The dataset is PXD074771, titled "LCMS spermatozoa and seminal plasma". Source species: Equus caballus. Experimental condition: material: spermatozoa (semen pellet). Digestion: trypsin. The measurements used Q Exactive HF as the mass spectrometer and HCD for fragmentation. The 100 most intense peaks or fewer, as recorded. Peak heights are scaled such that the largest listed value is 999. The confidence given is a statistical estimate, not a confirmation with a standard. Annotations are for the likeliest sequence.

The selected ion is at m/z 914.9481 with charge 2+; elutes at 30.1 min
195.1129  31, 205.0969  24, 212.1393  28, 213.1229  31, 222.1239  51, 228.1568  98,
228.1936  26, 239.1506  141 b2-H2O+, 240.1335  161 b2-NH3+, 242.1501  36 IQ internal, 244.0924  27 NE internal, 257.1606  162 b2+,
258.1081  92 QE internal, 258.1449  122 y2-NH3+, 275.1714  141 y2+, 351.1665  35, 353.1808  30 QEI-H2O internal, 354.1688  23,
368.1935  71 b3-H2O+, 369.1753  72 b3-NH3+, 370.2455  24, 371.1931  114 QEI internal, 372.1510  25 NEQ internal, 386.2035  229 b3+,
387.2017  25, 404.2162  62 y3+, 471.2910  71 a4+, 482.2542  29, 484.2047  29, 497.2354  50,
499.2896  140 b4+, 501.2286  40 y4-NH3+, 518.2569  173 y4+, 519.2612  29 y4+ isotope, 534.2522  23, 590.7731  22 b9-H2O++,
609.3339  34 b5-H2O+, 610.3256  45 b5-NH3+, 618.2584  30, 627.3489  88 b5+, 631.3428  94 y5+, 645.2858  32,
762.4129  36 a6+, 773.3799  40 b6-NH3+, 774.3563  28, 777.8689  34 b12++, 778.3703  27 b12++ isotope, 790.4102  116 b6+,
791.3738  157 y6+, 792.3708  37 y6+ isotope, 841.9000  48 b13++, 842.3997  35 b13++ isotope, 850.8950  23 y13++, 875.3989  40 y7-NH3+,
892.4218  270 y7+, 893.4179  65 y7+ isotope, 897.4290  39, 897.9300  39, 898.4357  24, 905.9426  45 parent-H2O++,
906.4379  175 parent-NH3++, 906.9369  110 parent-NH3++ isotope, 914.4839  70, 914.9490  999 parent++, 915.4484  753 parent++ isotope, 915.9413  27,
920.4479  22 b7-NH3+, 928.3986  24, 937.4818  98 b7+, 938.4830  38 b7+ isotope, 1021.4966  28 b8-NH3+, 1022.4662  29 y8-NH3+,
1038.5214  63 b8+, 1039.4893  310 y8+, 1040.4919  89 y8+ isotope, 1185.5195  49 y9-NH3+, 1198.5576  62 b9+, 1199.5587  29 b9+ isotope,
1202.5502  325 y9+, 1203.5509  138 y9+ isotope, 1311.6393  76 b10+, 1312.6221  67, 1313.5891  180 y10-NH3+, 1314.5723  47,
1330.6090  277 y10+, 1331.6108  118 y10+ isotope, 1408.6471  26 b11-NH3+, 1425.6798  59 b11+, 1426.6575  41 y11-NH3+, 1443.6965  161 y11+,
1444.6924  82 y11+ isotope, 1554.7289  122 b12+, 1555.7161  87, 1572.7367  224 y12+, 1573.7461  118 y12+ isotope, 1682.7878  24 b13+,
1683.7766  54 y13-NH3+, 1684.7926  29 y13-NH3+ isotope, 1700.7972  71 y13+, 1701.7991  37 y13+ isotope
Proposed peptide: KQEIQYFTC[Carbamidomethyl]LNEQK 99%
Monoisotopic mass: 1827.8825 Da
Error: -0.5 ppm
Intensity explained: 89%
Cleavages seen: 13 of 13
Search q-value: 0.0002
Order not fixed by the main ion series: none